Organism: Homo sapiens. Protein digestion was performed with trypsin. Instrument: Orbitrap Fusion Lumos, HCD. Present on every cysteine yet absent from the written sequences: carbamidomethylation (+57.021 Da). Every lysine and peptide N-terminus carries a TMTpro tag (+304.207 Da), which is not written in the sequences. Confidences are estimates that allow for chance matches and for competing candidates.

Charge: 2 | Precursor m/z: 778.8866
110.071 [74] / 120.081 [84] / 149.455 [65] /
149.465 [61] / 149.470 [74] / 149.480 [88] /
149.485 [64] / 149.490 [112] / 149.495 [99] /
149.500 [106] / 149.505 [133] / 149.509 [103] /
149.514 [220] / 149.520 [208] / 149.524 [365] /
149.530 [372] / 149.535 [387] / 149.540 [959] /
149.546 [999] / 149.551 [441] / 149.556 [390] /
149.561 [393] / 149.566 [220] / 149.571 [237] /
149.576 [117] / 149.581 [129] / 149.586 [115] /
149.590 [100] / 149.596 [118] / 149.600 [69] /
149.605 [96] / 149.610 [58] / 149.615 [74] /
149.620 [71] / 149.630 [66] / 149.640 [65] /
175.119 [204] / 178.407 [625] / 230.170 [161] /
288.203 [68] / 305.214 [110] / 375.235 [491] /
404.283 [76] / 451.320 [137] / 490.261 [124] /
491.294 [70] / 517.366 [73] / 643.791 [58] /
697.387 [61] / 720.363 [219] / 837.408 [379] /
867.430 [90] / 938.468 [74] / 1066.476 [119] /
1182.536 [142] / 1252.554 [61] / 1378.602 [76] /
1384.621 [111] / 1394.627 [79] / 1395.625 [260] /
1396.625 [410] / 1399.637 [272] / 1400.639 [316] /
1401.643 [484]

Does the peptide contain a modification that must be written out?
None.

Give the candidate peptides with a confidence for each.
WNDFAEDSLR
P(correct): 99%

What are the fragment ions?
375.235 y3, 837.408 y7, 720.363 b3, 175.119 y1, 1182.536 b7, 490.261 y4, 1066.476 y9, 305.214 tag ion, 867.430 b4, 120.081 imm F, 938.468 b5, 491.294 b1, 288.203 y2, 1252.554 b8-NH3